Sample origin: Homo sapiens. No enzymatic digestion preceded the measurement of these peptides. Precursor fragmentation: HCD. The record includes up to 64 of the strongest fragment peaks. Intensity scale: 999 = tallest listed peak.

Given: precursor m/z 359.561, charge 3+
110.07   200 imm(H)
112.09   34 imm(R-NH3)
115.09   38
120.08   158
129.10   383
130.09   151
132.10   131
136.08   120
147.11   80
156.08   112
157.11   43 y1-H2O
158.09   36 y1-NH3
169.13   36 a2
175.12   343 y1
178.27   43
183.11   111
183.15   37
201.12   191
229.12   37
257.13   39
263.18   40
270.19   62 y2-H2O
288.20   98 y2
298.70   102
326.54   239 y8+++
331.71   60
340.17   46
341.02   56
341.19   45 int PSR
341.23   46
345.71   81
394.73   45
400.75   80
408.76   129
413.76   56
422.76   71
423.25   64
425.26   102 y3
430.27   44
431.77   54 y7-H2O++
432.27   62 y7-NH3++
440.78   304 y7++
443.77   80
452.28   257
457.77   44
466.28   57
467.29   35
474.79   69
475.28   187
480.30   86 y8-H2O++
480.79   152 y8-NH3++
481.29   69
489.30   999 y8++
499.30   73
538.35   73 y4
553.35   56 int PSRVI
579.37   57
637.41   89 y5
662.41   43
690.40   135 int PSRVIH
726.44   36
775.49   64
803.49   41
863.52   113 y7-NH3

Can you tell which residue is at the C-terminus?
It is arginine (R).

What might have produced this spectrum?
{"VPSRVIHIR": "99%"}